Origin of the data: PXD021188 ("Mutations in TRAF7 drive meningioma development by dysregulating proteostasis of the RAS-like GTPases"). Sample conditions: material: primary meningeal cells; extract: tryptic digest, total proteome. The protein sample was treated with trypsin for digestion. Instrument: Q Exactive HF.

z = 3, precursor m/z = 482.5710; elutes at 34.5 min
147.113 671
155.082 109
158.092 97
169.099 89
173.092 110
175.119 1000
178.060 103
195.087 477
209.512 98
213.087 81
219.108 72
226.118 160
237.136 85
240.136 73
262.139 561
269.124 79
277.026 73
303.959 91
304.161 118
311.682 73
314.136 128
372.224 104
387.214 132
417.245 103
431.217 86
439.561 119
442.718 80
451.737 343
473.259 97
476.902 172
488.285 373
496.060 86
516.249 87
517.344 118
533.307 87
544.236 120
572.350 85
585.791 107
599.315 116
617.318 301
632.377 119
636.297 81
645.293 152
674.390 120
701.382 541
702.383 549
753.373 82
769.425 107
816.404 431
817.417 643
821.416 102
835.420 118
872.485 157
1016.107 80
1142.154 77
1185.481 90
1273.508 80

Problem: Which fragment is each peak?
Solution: 175.119 y1, 304.161 y2, 417.245 y3, 488.285 y4, 387.214 y6^2, 451.737 y7^2, 544.236 b4, 636.297 b10^2, 158.092 y1-NH3, 599.315 y5-H2O, 585.791 y9-NH3^2

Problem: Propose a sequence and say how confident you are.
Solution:
- EEREEREALER	0.98

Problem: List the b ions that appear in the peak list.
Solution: b4 and b10.

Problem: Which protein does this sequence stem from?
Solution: UBX domain-containing protein 1 (UBXN1, Q04323), residues 110 to 120.

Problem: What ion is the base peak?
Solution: You are looking at y1 at m/z 175.119, which corresponds to the last residue (R), charge 1+.

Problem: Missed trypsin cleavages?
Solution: 2 in total, after R3 and R6.